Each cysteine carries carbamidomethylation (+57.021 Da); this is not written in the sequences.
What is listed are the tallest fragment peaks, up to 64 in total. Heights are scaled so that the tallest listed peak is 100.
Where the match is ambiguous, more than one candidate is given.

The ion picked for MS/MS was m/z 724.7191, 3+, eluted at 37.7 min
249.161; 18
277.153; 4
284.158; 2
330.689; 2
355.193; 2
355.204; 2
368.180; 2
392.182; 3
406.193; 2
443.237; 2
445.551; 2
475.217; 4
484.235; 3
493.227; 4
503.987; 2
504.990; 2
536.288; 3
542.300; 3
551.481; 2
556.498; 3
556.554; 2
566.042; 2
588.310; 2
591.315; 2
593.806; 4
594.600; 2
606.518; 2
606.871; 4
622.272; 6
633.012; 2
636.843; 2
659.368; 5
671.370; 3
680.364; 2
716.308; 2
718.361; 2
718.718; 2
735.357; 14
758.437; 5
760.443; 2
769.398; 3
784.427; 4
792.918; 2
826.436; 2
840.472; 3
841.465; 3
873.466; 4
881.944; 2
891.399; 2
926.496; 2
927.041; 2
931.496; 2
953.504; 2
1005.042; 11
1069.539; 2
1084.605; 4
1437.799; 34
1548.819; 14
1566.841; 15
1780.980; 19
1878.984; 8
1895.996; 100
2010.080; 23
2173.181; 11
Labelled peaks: {"y_6": 659.368, "y_7": 758.437, "y_8": 873.466, "y_10^2": 542.300, "y_13": 1437.799, "y_14": 1566.841, "y_15^2": 840.472, "y_16": 1780.980, "y_17": 1895.996, "y_18^2": 1005.042, "b_2": 277.153, "b_3": 392.182, "b_4": 493.227, "b_6": 735.357, "b_10^2": 593.806, "y_14-H2O": 1548.819, "y_17-NH3": 1878.984, "b_4-H2O": 475.217, "b_5-H2O": 588.310, "a_2": 249.161, "prec-H2O^3": 718.718, "internal PEKPID": 680.364}
Candidate: YIDTLEPEKPIDVQAELAK
P(correct): 0.99
PTMs: none | Calculated monoisotopic mass: 2171.1362 Da | Precursor mass error: -0.3 ppm | From protein: site-specific DNA-methyltransferase (adenine-specific) (hsdM, Q578W4) | Protein positions: 464-482 | Protein's organism: Brucella abortus | Precursor neutral mass: 2171.135 Da | Residues whose order the peaks leave open: P7-K9, Q14-K19

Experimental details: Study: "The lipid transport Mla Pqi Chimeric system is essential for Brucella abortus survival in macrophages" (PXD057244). Organism(s): Brucella abortus. Sample details: material: cell lysate; extract: Strep-tag affinity pull-down of MpcA (MagStrep XT beads). The proteins underwent trypsin digestion. Mass spectrometer: timsTOF Pro.